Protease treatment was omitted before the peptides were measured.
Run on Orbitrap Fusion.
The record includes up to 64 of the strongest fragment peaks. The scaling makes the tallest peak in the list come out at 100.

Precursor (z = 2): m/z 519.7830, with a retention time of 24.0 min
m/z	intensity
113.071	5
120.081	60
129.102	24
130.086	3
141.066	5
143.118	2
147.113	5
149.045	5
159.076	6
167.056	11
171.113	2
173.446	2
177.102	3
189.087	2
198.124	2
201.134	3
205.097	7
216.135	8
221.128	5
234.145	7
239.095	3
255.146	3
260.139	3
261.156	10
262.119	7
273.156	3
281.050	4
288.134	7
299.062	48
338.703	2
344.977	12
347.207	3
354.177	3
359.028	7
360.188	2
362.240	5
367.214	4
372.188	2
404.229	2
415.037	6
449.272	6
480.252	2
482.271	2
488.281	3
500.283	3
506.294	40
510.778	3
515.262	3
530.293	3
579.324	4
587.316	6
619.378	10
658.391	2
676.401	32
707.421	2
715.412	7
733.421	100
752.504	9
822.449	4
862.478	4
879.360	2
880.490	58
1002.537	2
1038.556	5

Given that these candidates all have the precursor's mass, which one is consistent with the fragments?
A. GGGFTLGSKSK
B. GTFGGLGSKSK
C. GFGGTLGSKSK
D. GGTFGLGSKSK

B, peptide GTFGGLGSKSK. Matching b and y ions: 6 for A, 12 for B, 8 for C and 8 for D.

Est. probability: 0.99
Annotation: immonium F (120.08); y1-H2O (129.10); y1-NH3 (130.09); b2-H2O (141.07); int(GL-CO) (143.12); y1 (147.11); b2 (159.08); int(GL) (171.11); int(FG-CO) (177.10); int(FG) (205.10); y2-H2O (216.14); y2 (234.15); int(GSK-H2O) (255.15); int(FGG) (262.12); int(GSK) (273.16); b3-H2O (288.13); y7++ (338.70); int(GSKS) (360.19); y3 (362.24); y8++ (367.21); y4 (449.27); y10-H2O++ (482.27); y5-H2O (488.28); y5 (506.29); parent-H2O++ (510.78); b6-H2O (515.26); y6 (619.38); y7-H2O (658.39); y7 (676.40); y8-H2O (715.41); y8 (733.42); y9-H2O (862.48); y9 (880.49); parent (1038.56)